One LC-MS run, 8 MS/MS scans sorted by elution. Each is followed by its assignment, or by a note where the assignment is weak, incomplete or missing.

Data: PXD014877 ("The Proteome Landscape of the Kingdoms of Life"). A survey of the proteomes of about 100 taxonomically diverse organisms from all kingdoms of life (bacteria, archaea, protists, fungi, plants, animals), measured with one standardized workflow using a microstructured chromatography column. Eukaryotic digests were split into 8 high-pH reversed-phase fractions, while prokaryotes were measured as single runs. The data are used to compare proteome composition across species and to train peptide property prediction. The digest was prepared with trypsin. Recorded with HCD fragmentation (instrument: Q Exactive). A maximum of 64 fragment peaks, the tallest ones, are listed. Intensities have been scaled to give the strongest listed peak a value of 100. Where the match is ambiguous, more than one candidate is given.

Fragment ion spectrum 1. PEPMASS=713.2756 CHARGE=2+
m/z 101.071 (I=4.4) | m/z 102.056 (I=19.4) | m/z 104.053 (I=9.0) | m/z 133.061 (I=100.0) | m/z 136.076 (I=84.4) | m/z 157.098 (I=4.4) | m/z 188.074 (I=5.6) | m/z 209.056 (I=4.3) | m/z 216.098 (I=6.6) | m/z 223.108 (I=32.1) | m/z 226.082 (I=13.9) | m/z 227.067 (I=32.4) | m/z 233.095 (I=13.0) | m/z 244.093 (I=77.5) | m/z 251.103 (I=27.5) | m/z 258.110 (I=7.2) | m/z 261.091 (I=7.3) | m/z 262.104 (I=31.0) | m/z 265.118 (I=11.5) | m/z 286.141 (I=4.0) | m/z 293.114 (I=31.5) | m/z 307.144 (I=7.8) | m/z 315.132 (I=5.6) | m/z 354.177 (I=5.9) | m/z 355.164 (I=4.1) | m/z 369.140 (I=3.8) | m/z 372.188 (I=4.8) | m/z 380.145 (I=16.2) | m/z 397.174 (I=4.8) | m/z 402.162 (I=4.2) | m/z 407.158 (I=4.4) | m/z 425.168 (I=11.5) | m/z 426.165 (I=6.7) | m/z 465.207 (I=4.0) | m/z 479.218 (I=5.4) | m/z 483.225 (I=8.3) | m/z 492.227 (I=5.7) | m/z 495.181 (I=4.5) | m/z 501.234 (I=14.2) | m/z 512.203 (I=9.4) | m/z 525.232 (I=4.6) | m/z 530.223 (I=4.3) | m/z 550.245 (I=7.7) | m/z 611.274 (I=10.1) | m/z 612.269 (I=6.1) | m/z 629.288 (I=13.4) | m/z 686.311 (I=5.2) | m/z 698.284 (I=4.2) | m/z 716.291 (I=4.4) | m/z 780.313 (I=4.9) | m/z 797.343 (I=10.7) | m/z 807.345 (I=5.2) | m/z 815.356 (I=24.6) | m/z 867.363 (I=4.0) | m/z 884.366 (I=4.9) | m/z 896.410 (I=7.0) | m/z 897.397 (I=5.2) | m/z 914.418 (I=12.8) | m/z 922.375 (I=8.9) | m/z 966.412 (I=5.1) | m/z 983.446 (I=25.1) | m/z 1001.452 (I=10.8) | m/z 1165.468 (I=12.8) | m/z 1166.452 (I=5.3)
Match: MENEDEQGWC[+57.0215]K
Confidence: probable
Other possibilities: none
Theoretical neutral mass: 1424.5337 Da
Ions assigned: imm(Q) at 101.071, imm(E) at 102.056, imm(M) at 104.053, a2 at 233.095, b2 at 261.091, y2 at 307.144, y4 at 550.245, y6 at 807.345, y7 at 922.375, y9 at 1165.468

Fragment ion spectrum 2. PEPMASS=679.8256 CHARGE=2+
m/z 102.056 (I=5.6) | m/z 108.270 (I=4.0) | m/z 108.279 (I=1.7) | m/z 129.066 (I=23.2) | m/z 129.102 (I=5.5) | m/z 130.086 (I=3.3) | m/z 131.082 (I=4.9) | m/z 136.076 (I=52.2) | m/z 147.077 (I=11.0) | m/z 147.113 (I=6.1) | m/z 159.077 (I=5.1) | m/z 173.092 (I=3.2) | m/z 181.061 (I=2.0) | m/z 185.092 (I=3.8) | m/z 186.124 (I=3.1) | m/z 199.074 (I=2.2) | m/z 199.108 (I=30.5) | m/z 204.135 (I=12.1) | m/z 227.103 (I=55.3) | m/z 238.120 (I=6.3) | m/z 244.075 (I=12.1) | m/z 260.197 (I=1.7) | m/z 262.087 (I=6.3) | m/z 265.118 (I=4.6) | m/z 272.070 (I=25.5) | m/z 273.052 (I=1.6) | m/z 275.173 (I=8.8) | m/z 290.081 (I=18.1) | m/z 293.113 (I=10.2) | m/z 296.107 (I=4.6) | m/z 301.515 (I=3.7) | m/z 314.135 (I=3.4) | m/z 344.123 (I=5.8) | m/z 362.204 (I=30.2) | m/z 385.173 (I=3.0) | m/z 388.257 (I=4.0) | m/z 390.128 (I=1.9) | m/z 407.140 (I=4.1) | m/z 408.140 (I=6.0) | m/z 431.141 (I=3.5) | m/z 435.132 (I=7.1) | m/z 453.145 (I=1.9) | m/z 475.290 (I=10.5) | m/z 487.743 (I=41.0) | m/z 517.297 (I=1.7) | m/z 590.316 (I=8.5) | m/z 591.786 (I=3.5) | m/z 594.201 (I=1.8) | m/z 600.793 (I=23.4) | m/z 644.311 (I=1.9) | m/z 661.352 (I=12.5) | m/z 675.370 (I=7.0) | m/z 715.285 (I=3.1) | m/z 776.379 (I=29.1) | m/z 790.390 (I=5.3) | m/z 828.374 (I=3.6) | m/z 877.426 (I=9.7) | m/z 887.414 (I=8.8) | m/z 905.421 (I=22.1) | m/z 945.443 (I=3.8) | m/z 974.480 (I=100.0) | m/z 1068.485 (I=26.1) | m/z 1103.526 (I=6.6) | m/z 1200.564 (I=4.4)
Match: ASPEPSDSAEGALK
Confidence: confident
Other possibilities: none
Theoretical neutral mass: 1357.6361 Da
Ions assigned: imm(E) at 102.056, y1-18 at 129.102, y1-17 at 130.086, a2 at 131.082, y1 at 147.113, b2 at 159.077, b3-18 at 238.120, y2 at 260.197, internal SPE at 314.135, b4 at 385.173, y4 at 388.257, y10^2 at 487.743, y5 at 517.297, y12-18^2 at 591.786, y12^2 at 600.793, y13^2 at 644.311, y7 at 675.370, y8 at 790.390, y9 at 877.426, y10 at 974.480, y11 at 1103.526, y12 at 1200.564
Probable co-eluting peptide: EC[+57.0215]YEDADISAGK/2 at m/z 679.28, with y2 at 204.135, y3 at 275.173, b2 at 290.081, y4 at 362.204, b3 at 453.145, y5 at 475.290, y6 at 590.316, y7 at 661.352, y8 at 776.379, y9 at 905.421, y10 at 1068.485

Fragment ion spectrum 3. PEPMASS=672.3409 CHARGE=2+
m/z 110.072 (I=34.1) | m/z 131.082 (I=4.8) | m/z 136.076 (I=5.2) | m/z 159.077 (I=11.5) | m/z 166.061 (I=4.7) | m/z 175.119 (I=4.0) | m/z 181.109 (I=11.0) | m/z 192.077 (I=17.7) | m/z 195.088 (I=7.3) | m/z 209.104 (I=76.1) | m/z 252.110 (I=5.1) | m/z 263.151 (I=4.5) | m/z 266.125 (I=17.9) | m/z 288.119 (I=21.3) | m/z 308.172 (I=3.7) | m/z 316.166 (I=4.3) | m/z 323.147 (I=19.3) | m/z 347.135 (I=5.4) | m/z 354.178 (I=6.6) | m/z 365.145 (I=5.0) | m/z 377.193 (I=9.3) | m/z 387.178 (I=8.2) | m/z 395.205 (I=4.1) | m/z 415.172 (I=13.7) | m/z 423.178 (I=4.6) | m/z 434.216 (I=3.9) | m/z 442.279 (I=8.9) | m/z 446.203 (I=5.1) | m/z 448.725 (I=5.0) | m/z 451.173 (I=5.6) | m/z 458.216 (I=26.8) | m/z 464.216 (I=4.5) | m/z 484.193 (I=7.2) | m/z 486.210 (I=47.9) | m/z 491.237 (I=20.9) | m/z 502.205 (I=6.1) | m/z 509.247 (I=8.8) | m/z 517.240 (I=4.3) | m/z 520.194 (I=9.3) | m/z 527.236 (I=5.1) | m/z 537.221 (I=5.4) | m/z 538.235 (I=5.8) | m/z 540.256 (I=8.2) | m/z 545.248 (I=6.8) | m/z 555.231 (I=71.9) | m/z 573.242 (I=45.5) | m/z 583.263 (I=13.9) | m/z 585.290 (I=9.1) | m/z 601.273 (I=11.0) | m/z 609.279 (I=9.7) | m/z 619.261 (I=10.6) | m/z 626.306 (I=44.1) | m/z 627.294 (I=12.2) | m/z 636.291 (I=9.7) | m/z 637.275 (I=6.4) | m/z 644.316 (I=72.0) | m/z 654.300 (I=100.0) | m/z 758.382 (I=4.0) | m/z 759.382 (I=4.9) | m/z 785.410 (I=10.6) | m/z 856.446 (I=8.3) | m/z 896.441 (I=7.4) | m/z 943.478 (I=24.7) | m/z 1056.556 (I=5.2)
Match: SAEISASIAAHMR
Confidence: probable
Other possibilities: none
Theoretical neutral mass: 1342.6663 Da
Ions assigned: imm(H) at 110.072, a2 at 131.082, b2 at 159.077, y1 at 175.119, b3 at 288.119, y5 at 585.290, b8 at 759.382, y7 at 785.410, y8 at 856.446, y9 at 943.478, y10 at 1056.556

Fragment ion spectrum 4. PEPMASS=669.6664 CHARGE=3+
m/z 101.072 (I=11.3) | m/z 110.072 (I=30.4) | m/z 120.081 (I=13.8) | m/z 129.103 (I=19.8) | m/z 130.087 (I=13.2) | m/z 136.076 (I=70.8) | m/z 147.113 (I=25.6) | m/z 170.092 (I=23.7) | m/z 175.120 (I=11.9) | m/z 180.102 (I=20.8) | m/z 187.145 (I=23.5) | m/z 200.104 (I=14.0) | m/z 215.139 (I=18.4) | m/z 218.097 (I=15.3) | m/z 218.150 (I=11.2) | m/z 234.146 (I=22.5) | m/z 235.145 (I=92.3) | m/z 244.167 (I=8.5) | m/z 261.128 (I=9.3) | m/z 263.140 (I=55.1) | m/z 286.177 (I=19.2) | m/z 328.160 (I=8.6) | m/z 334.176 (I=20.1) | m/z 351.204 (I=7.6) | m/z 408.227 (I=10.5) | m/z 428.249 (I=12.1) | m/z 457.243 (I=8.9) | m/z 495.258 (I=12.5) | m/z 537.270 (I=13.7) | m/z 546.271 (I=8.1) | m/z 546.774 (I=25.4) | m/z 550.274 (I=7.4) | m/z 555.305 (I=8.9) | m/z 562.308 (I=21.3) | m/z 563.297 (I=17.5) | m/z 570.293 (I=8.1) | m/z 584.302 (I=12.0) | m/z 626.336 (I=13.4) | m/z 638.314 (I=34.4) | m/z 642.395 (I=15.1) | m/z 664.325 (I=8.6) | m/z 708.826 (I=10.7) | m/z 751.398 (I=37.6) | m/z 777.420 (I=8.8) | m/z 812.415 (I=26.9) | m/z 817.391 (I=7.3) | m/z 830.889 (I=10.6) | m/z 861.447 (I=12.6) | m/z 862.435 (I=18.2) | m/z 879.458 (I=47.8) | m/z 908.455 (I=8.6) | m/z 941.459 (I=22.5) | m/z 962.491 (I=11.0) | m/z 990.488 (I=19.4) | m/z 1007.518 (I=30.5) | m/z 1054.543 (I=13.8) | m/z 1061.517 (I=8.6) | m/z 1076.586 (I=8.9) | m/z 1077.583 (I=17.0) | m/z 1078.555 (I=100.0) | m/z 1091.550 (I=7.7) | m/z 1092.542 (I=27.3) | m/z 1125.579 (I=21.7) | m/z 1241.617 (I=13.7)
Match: NGGAHGAGVLGAHMEGPFISK
Confidence: probable
Other possibilities: none
Theoretical neutral mass: 2005.9792 Da
Ions assigned: imm(H) at 110.072, imm(F) at 120.081, y1-18 at 129.103, y1-17 at 130.087, y1 at 147.113, y2 at 234.146, b13^2 at 550.274, b16^2 at 708.826, y7 at 777.420, b10-17 at 817.391, b18^2 at 830.889, y8 at 908.455, b12 at 962.491

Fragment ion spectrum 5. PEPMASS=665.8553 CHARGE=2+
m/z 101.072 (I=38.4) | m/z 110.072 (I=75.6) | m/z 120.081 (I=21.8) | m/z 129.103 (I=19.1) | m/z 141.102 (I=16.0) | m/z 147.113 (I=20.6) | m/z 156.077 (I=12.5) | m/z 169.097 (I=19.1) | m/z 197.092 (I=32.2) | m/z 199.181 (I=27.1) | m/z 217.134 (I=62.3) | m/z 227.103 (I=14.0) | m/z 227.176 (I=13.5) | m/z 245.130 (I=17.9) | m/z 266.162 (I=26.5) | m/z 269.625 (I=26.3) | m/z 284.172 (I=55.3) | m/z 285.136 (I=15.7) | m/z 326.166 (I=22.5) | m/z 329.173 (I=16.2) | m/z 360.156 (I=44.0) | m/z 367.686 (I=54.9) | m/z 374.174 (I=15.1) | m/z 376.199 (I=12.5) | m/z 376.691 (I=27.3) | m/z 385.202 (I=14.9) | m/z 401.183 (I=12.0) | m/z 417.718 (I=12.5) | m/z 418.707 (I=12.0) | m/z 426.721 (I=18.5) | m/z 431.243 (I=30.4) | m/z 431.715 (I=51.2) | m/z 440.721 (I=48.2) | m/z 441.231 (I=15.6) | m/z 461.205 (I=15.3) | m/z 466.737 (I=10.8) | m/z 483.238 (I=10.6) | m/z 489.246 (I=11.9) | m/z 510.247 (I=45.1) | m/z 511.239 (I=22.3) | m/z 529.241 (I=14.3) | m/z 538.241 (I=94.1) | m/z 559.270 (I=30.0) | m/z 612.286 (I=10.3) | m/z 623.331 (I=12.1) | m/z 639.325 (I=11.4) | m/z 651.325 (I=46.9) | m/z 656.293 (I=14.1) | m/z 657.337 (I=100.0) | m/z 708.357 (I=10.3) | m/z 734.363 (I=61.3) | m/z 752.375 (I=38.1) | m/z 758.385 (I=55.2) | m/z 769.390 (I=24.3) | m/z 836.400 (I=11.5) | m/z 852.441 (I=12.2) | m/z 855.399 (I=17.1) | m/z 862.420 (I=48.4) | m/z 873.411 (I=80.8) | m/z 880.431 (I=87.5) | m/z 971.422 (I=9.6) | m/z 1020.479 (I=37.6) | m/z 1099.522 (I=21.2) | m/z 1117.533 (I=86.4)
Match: LIEAVDNMLANK
Confidence: possible
Other possibilities: FHRSVMGPKGSK - unlikely
Ions assigned for the first candidate: y1-18 at 129.103, y1 at 147.113, a2 at 199.181, b2 at 227.176, b6-18 at 623.331, precursor-17^2 at 657.337

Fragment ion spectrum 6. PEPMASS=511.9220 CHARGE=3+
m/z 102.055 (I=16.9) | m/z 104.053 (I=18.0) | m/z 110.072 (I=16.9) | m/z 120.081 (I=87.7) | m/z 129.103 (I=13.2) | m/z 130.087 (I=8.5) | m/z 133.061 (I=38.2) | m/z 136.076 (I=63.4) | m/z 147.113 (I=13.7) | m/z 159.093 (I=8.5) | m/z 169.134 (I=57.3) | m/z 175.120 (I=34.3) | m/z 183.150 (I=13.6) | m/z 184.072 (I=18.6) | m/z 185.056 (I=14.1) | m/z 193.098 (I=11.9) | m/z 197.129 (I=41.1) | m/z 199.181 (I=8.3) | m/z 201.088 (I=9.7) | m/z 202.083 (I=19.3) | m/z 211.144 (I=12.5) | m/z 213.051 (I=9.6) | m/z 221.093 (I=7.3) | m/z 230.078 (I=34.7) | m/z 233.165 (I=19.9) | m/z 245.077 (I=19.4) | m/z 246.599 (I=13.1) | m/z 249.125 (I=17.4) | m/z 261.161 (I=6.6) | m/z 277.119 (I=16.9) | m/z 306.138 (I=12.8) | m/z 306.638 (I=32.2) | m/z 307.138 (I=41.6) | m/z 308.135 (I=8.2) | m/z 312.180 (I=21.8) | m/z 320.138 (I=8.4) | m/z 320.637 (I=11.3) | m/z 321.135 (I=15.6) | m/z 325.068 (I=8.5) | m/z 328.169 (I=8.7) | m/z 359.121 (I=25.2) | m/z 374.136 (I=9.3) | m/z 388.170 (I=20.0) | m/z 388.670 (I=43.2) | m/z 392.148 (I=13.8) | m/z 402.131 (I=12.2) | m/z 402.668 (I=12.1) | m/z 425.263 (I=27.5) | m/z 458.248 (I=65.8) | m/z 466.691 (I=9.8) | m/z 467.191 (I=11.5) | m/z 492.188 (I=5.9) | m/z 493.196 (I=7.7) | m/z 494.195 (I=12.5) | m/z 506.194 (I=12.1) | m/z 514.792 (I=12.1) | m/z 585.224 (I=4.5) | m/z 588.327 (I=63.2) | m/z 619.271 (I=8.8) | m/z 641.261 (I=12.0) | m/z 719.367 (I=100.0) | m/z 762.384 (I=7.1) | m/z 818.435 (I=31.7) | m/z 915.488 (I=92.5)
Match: NDEFLPVMYIHR
Confidence: confident
Other possibilities: none
Theoretical neutral mass: 1532.7446 Da
Ions assigned: imm(E) at 102.055, imm(M) at 104.053, imm(H) at 110.072, imm(F) at 120.081, imm(Y) at 136.076, internal PV-28 at 169.134, y1 at 175.120, internal LP-28 at 183.150, internal PV at 197.129, a2 at 202.083, internal LP at 211.144, b2-17 at 213.051, b2 at 230.078, internal FL-28 at 233.165, internal DE at 245.077, internal EF-28 at 249.125, internal FL at 261.161, internal EF at 277.119, y2 at 312.180, internal PVM at 328.169, b3 at 359.121, internal DEF-18 at 374.136, internal DEF at 392.148, y3 at 425.263, y7^2 at 458.248, b4 at 506.194, y8^2 at 514.792, y4 at 588.327, b5 at 619.271, y5 at 719.367, y6 at 818.435, y7 at 915.488

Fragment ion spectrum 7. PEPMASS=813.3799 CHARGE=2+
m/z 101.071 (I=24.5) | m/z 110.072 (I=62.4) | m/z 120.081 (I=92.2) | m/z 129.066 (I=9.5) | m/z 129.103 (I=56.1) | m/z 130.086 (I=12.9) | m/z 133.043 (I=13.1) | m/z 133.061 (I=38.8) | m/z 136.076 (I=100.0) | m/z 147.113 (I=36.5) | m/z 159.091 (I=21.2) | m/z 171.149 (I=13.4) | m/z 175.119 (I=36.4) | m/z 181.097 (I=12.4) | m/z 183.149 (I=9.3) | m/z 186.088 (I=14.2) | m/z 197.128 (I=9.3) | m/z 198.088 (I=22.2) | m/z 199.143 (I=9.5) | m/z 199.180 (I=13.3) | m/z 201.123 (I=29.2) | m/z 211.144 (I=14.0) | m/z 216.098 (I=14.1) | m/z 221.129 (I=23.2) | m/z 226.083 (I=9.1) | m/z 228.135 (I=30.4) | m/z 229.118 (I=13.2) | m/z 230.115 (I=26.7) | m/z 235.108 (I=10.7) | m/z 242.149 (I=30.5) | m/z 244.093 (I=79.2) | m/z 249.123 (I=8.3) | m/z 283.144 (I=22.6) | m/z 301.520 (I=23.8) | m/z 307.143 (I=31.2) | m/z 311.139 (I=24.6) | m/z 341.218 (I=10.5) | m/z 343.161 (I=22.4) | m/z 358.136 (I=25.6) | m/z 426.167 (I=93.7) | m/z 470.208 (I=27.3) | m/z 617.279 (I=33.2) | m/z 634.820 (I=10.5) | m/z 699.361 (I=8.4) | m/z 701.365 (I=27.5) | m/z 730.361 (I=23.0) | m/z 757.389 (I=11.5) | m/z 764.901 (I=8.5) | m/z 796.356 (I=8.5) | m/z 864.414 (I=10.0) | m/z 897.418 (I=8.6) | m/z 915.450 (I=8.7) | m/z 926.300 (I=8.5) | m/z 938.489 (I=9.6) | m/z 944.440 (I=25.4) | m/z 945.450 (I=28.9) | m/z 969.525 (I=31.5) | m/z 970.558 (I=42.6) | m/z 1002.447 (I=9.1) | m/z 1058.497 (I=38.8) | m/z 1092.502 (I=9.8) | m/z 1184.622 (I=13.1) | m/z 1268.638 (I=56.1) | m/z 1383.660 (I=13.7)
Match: DQNPIDNVLFYC[+57.0215]K
Confidence: probable
Other possibilities: none
Theoretical neutral mass: 1624.7555 Da
Ions assigned: imm(Q) at 101.071, imm(F) at 120.081, y1-18 at 129.103, y1-17 at 130.086, imm(C(cam)) at 133.043, imm(Y) at 136.076, y1 at 147.113, a2 at 216.098, b2-18 at 226.083, b2 at 244.093, y2 at 307.143, internal IDN at 343.161, b3 at 358.136, y3 at 470.208, y4 at 617.279, y10^2 at 634.820, y5 at 730.361, y8 at 1058.497, y10 at 1268.638

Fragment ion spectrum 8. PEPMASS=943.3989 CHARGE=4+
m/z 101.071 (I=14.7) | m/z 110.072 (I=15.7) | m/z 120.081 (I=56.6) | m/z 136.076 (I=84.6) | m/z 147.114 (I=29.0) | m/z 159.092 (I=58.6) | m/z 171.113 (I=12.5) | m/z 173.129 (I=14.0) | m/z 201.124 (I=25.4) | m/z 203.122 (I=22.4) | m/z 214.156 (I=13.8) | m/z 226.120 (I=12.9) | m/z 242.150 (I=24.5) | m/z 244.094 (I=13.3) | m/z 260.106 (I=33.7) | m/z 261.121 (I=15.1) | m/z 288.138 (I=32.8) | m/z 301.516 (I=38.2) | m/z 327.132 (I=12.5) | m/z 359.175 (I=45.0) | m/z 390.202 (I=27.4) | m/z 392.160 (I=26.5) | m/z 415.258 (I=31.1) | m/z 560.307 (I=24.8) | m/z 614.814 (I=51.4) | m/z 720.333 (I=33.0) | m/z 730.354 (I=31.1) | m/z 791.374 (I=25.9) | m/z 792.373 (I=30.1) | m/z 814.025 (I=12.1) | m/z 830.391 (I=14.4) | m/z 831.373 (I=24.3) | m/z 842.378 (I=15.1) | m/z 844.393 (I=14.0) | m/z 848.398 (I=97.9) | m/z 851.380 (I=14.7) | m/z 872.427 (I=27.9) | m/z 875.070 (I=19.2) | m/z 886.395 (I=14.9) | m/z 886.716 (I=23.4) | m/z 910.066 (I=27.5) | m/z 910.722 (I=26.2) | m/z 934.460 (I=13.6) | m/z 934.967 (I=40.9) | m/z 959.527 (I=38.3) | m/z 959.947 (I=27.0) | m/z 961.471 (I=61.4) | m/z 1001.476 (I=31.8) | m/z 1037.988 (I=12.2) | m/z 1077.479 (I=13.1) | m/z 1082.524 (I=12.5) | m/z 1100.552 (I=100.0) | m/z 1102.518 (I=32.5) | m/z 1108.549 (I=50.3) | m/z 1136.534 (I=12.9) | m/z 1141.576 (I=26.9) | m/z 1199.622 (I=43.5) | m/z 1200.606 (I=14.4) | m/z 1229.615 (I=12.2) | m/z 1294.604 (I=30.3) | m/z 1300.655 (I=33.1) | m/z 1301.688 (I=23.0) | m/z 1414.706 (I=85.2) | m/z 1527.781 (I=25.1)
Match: YYNYDSSGSSTSSSIMSDQC[+57.0215]AGQWFLGAC[+57.0215]GLDQK
Confidence: probable
Other possibilities: none
Theoretical neutral mass: 3769.5607 Da
Ions assigned: imm(Q) at 101.071, imm(F) at 120.081, imm(Y) at 136.076, y1 at 147.114, imm(W) at 159.092, internal LGA at 242.150, b2 at 327.132, y3 at 390.202, y5 at 560.307, y6 at 720.333, y7 at 791.374, y8-18 at 830.391, y8-17 at 831.373, y8 at 848.398, y9 at 961.471, y19-18^2 at 1077.479, y10 at 1108.549, y11 at 1294.604